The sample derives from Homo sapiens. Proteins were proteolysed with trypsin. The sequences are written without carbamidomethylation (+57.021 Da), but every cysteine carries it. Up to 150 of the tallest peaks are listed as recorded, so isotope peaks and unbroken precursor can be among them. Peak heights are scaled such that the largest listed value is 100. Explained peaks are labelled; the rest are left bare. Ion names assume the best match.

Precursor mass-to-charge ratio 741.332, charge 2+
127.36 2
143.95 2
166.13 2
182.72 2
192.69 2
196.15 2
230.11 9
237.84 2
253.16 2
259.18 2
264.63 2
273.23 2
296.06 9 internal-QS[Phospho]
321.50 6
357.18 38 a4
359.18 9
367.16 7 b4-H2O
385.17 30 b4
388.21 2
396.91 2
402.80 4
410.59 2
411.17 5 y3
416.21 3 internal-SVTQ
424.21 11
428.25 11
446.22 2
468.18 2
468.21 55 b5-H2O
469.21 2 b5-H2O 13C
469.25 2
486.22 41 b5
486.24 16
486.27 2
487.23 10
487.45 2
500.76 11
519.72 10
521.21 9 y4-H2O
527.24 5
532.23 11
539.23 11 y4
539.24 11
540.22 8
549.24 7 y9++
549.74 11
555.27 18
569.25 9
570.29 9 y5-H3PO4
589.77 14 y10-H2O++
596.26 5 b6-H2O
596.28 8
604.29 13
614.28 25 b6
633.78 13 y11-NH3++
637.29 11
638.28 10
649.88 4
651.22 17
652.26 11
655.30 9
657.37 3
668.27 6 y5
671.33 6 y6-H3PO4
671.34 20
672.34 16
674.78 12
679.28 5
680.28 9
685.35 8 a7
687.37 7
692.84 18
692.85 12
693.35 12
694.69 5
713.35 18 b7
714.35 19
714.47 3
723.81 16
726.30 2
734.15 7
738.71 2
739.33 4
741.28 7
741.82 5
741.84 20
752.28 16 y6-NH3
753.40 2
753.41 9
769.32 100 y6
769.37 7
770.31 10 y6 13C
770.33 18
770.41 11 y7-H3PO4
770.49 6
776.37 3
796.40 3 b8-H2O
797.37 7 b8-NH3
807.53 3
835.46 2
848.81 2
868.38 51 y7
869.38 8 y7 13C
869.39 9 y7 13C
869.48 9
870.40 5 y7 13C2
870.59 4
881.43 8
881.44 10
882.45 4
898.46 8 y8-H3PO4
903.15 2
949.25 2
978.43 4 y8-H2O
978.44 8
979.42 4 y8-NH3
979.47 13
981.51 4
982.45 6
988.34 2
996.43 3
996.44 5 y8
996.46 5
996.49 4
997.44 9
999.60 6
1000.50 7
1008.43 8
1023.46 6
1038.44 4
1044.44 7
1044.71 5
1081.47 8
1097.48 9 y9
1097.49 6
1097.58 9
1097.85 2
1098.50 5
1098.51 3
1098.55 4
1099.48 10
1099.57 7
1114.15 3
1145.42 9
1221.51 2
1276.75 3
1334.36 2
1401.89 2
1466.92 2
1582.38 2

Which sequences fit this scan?
[Gln->pyro-Glu]-QSSVTQVTEQS[Phospho]PK - firm

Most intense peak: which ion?
m/z: 769.32 | Ion: y6 | Description: the last 6 residues (TEQSPK), charge 1+